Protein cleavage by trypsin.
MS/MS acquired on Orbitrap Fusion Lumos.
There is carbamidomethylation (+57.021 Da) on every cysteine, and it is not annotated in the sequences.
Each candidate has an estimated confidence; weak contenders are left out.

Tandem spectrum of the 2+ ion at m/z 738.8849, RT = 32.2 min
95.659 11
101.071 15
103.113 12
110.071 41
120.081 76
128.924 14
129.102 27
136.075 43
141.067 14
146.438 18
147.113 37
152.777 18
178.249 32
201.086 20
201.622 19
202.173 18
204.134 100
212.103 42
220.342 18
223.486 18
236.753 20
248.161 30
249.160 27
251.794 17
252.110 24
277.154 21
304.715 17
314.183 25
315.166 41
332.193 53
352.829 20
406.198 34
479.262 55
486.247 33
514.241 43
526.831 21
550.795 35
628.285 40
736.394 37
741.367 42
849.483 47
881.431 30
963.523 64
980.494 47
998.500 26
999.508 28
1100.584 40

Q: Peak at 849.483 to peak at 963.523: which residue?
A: Measured gap 114.040 versus residue mass 114.043: a match to asparagine (N).

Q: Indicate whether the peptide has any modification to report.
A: No.

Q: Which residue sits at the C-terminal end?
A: The residue is lysine (K).

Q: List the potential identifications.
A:
1. ASAFHNLGTVFQGK (prob. 0.99)

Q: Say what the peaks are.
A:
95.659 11 ?
101.071 15 Imm-Q
103.113 12 ?
110.071 41 Imm-H
120.081 76 Imm-F
128.924 14 ?
129.102 27 y1-H2O
136.075 43 ?
141.067 14 b2-H2O
146.438 18 ?
147.113 37 y1
152.777 18 ?
178.249 32 ?
201.086 20 ?
201.622 19 ?
202.173 18 ?
204.134 100 y2
212.103 42 b3-H2O
220.342 18 ?
223.486 18 ?
236.753 20 ?
248.161 30 ?
249.160 27 ?
251.794 17 ?
252.110 24 HN internal
277.154 21 ?
304.715 17 ?
314.183 25 y3-H2O
315.166 41 y3-NH3
332.193 53 y3
352.829 20 ?
406.198 34 ?
479.262 55 y4
486.247 33 a5
514.241 43 b5
526.831 21 ?
550.795 35 y10^2+
628.285 40 b6
736.394 37 y7
741.367 42 b7
849.483 47 y8
881.431 30 b9-H2O
963.523 64 y9
980.494 47 b10-H2O
998.500 26 b10
999.508 28 b10 13C
1100.584 40 y10

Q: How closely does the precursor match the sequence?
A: theoretical_mz=738.8833; error=+2.1 ppm.